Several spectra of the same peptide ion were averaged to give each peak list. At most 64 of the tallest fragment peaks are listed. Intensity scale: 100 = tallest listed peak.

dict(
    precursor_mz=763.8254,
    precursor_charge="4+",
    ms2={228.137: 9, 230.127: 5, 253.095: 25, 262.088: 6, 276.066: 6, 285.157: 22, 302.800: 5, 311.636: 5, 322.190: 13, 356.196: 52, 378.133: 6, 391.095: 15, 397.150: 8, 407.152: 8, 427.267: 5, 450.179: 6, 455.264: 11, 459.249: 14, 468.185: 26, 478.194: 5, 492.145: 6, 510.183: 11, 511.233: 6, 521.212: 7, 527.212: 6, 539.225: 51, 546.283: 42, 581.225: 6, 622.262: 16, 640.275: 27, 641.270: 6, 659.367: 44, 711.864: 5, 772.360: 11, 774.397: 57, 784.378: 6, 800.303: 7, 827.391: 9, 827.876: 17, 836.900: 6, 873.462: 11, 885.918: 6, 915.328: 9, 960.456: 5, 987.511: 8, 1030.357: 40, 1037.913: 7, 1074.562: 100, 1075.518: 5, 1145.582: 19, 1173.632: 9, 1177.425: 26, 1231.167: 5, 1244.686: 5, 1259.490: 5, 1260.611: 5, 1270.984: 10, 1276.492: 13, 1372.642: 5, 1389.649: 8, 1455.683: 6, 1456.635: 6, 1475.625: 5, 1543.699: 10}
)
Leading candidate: HDGSAATC[Carbamidomethyl]DDFVQAM[Carbamidomethyl]EDASNVDLSHFR 98%
Mods: carbamidomethylation on C8 and carbamidomethylation on M15
Calculated monoisotopic mass: 3051.2723 Da
Backbone bonds with an ion: 20 of 26
Organism: Escherichia coli
Residues whose order the peaks leave open: H1-D2, G3-S4, Q13-M15, A18-S19, F26-R27
Peak annotations: 228.137 internal VQ; 230.127 y3^2; 253.095 b2; 262.088 internal TC[Carbamidomethyl]; 276.066 internal C[Carbamidomethyl]D; 311.636 b7-18^2; 322.190 y2; 378.133 internal DDF; 391.095 internal C[Carbamidomethyl]DD; 397.150 b4; 450.179 b5-18; 459.249 y3; 468.185 b5; 492.145 internal TC[Carbamidomethyl]DD; 511.233 a6; 521.212 b6-18; 539.225 b6; 546.283 y4; 622.262 b7-18; 640.275 b7; 641.270 b7 iso1; 659.367 y5; 774.397 y6; 800.303 b8; 873.462 y7; 915.328 b9; 987.511 y8; 1030.357 b10; 1145.582 y10; 1177.425 b11; 1260.611 y11; 1276.492 b12; 1372.642 y12-17; 1389.649 y12

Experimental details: Origin (species): Escherichia coli. These are HCD spectra.